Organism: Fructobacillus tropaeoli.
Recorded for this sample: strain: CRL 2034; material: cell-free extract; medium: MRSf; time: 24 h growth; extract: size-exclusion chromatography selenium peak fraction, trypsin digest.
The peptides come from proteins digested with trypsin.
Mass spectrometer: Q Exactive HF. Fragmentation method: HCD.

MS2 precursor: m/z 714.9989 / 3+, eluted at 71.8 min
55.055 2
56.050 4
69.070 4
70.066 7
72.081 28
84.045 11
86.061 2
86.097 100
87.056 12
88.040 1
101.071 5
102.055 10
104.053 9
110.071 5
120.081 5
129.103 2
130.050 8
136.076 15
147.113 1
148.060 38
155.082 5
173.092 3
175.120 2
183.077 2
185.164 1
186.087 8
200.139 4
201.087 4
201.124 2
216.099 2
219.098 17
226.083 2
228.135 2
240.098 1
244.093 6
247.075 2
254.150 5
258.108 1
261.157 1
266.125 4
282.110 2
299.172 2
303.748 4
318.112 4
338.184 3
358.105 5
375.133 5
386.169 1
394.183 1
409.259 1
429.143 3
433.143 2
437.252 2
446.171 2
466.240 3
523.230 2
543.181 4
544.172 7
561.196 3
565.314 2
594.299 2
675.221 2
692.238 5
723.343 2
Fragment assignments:
ion	m/z
y1	148.06
y2	219.10
b2	244.09
b3	375.13
b4	446.17
b5	561.20
b6	692.24
y1-18	130.05
y2-18	201.09
b2-18	226.08
b3-17	358.11
b4-17	429.14
b5-18	543.18
b5-17	544.17
a1	101.07
a2	216.10
internal-AN	186.09
internal-NI-28	200.14
internal-SL	201.12
internal-NI	228.14
internal-QE-18	240.10
internal-DM	247.08
internal-QE	258.11
internal-HQ	266.13
internal-IAN	299.17
internal-DMA	318.11
internal-SLH	338.18
internal-QQE	386.17
internal-HQQ	394.18
internal-VSLH	437.25
internal-SLHQ	466.24
internal-HQQE	523.23
Imm-V	72.08
Imm-E-18	84.05
Imm-L/I	86.10
Imm-N	87.06
Imm-D	88.04
Imm-E	102.06
Imm-M	104.05
Imm-H	110.07
Putative peptide: QDMADMIANIVSLHQQEAE (high)
Modifications: none; Molecular formula: C88H143N25O33S2; Precursor error: +1.3 ppm; Intensity explained: 81%; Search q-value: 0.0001; Protein: Acetyl-coenzyme A carboxylase carboxyl transferase subunit beta (accD, A0A3F3HG16); Observed mass: 2141.975 Da